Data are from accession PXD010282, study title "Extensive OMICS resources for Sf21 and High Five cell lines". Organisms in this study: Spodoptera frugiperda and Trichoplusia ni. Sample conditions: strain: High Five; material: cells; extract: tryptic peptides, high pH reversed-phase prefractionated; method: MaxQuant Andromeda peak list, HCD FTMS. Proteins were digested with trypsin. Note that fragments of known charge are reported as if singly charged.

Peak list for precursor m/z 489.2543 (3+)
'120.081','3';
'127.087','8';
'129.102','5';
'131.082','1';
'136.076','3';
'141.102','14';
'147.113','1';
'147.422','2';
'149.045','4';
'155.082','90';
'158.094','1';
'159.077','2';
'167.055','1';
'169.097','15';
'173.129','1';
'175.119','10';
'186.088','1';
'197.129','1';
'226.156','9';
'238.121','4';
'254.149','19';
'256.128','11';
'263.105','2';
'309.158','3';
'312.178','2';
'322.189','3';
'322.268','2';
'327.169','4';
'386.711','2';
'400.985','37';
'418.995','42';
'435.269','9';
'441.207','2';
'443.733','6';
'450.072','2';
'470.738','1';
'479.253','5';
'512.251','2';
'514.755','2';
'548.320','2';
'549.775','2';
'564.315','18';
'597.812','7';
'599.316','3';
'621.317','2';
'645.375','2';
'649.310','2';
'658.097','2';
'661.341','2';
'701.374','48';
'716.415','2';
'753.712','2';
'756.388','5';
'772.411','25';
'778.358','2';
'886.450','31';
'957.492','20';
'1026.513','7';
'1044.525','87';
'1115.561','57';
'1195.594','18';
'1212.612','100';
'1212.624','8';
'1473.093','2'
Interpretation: PGVPASANAHELFR (secure, 99%)
Cleavages seen: 12 of 13 | Peptide ends: one end was not made by the enzyme | Order taken from the database: P1-G2
Ions assigned:
immonium F	120.081
a(2)	127.087
internal-AS-CO	131.082
internal-PA-CO	141.102
b(2)	155.082
y(1)-NH3	158.094
internal-AS	159.077
internal-PA	169.097
y(1)	175.119
internal-AN	186.088
internal-VP	197.129
a(3)	226.156
internal-PAS-H2O	238.121
b(3)	254.149
internal-PAS	256.128
y(2)	322.189
internal-PASA	327.169
y(6)²⁺	386.711
y(3)	435.269
internal-PASAN	441.207
y(7)²⁺	443.733
y(8)-NH3²⁺	470.738
y(8)²⁺	479.253
internal-PASANA	512.251
y(10)-NH3²⁺	549.775
y(4)	564.315
y(5)	701.374
y(6)	772.411
y(7)	886.450
y(8)	957.492
y(9)-H2O	1026.513
y(9)	1044.525
y(10)	1115.561
y(11)-NH3	1195.594
y(11)	1212.612